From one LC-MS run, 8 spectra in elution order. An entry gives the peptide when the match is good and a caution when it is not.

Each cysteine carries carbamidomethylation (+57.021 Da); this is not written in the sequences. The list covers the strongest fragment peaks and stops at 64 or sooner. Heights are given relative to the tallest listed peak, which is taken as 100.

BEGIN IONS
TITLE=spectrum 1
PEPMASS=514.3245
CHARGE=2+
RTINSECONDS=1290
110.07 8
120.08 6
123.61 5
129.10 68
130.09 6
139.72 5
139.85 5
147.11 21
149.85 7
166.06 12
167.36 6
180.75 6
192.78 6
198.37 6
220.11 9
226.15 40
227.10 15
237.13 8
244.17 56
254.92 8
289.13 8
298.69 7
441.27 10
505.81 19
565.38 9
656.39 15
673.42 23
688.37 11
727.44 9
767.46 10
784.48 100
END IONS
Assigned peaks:
129.10 y1-H2O+
130.09 y1-NH3+
147.11 y1+
226.15 y2-H2O+
244.17 y2+
289.13 internal CK
441.27 b7++
505.81 parent-NH3++
656.39 b5+
767.46 b6-NH3+
784.48 b6+
Sequence: RIIICKPK (fairly high)
PTMs: only the fixed ones | Error: -2.7 ppm | Source protein: YokE-like PH domain-containing protein (Fjoh_1370, A5FK72) | Precursor neutral mass: 1026.634 Da

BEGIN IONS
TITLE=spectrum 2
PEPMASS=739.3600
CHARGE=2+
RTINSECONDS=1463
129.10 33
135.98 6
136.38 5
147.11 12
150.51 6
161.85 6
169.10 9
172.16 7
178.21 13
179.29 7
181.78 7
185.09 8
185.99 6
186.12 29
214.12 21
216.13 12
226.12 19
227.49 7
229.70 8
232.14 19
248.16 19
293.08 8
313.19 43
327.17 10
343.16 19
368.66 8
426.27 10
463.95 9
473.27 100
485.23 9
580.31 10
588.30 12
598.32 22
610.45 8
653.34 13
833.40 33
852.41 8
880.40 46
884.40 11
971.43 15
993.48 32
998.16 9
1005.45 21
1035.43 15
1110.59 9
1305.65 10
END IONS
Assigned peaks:
129.10 y1-H2O+
147.11 y1+
185.09 internal PS
216.13 internal SK
226.12 internal PQ
248.16 y2+
313.19 internal PSK
327.17 internal PQT
426.27 internal PSKI
473.27 y4+
485.23 b5+
580.31 b6-H2O+
588.30 y5+
598.32 b6+
653.34 y11++
880.40 y7+
993.48 y8+
1005.45 b9+
Sequence: GDPSKIYEDPQTK (high)
PTMs: none | Error: -2.8 ppm | Source protein: ABC transporter related (Fjoh_0257, A5FNC7) | Precursor neutral mass: 1476.705 Da

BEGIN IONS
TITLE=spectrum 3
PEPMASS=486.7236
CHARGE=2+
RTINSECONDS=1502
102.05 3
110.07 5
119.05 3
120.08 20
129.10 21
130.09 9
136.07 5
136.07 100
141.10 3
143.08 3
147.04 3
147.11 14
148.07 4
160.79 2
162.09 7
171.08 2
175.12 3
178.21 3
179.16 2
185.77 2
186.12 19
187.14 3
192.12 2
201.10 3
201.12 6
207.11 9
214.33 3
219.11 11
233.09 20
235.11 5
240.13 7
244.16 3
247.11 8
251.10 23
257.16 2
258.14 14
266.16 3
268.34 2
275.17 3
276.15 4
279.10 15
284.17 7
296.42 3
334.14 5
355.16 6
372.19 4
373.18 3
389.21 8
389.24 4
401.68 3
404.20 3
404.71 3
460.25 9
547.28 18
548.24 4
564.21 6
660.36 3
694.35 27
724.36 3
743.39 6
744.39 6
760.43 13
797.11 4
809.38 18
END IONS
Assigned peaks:
120.08 imm. F
129.10 y1-H2O+
130.09 y1-NH3+
136.07 imm. Y
147.11 y1+
207.11 internal FS-CO
235.11 internal FS
251.10 a2+
257.16 y2-H2O+
258.14 y2-NH3+
275.17 y2+
279.10 b2+
372.19 y3-NH3+
389.21 y3+
460.25 y4+
547.28 y5+
694.35 y6+
809.38 y7+
Sequence: YDFSANQK (high)
PTMs: none | Error: -2.3 ppm | Source protein: Acyl-CoA reductase (Fjoh_2463, A5FH29) | Precursor neutral mass: 971.433 Da

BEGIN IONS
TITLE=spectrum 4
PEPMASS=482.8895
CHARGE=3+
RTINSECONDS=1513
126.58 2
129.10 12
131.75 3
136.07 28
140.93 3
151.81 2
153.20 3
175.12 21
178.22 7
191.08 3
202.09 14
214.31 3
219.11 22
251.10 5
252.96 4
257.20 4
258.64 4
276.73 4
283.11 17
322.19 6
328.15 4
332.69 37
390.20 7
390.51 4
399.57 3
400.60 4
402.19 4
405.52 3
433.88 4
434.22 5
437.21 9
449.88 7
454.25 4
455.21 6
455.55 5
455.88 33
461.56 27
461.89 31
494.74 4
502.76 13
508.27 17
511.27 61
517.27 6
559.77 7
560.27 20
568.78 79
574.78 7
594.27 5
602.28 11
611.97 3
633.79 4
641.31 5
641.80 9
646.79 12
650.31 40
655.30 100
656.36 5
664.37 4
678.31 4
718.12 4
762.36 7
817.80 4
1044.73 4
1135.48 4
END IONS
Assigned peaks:
136.07 imm. Y
175.12 y1+
283.11 a2+
322.19 y2+
332.69 y4++
390.20 y5++
433.88 y9+++
434.22 y9+++ 13C
454.25 y6++
461.56 parent-CH4SO+++
461.89 parent-CH4SO+++ 13C
502.76 y7-NH3++
508.27 y3+
511.27 y7++
559.77 y8-H2O++
560.27 y8-NH3++
568.78 y8++
641.31 y9-H2O++
641.80 y9-NH3++
650.31 y9++
664.37 y4+
762.36 y5-NH3+
Sequence: M[Oxidation]YDNKDRWFR (high)
PTMs: oxidation on M1 | Error: -3.0 ppm | Source protein: Hypothetical lipoprotein (Fjoh_4802, A5FAH6) | Precursor neutral mass: 1445.647 Da

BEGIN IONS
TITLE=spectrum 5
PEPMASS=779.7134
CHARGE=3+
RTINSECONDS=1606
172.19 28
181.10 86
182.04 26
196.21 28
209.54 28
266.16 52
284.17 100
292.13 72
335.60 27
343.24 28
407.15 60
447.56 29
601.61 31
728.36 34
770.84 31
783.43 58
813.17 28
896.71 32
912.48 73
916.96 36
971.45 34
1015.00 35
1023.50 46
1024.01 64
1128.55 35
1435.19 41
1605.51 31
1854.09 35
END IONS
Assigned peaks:
266.16 y2-H2O+
284.17 y2+
292.13 b2+
407.15 b3+
783.43 y7+
912.48 y8+
1015.00 y18-NH3++
1023.50 y18++
1024.01 y18++ 13C
1128.55 y10+
Sequence: YQDVKKEGFNSEEASEVIHK (fairly high)
PTMs: none | Error: -4.3 ppm | Source protein: MotA/TolQ/ExbB proton channel (Fjoh_0493, A5FMP4) | Precursor neutral mass: 2336.118 Da

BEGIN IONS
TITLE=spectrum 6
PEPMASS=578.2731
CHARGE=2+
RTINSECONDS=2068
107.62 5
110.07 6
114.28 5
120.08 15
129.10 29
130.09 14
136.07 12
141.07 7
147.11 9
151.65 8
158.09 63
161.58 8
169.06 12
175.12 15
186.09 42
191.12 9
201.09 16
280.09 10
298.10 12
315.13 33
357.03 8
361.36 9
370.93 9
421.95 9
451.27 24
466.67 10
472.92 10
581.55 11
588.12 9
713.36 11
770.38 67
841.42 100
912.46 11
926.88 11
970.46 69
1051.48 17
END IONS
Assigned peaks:
120.08 imm. F
136.07 imm. Y
158.09 a2+
169.06 b2-NH3+
175.12 y1+
186.09 b2+
201.09 internal AE
298.10 b3-NH3+
315.13 b3+
451.27 y3+
713.36 y5+
770.38 y6+
841.42 y7+
970.46 y8+
Sequence: NAEAGFDLYR (high)
PTMs: none | Error: -3.4 ppm | Source protein: TonB-dependent receptor (Fjoh_1451, A5FJY5) | Precursor neutral mass: 1154.532 Da

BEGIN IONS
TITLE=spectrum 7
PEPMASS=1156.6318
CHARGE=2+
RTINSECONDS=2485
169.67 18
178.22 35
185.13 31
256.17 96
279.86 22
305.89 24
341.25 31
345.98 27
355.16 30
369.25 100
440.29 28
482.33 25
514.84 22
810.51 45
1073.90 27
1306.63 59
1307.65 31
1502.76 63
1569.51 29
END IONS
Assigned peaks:
185.13 b2+
256.17 b3+
341.25 a4+
355.16 internal PEQ
369.25 b4+
482.33 b5+
810.51 b8+
1306.63 y12+
1502.76 y14+
Sequence: ALAILAKEPVPEQVNVAYGAMK (fairly high)
PTMs: none | Error: -5.2 ppm | Precursor neutral mass: 2311.249 Da

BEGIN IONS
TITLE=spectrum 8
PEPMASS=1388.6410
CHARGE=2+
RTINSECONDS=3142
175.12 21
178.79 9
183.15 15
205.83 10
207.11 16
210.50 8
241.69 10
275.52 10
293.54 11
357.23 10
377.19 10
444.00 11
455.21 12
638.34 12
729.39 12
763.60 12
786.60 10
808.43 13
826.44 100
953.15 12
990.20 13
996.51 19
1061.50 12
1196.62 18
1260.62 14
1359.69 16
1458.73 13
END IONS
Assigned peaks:
175.12 y1+
207.11 a2+
455.21 internal PLED
729.39 y7+
808.43 y8-H2O+
826.44 y8+
996.51 y10-CH4SO+
1196.62 y12-CH4SO+
1260.62 y12+
1359.69 y13-CH4SO+
Sequence: SFVPLEDDGFM[Oxidation]VYSLSM[Oxidation]PPGTALDR (low)
Precursor neutral mass: 2775.267 Da

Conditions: The sample is from Flavobacterium johnsoniae UW101. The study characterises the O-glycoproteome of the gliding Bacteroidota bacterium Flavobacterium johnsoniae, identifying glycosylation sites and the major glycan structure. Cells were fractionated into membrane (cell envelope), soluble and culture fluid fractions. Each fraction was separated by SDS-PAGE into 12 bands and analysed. Sample details: strain: UW101; extract: SDS-PAGE gel bands, trypsin digest. Proteolysis was carried out with trypsin. Source instrument: Orbitrap Fusion Lumos.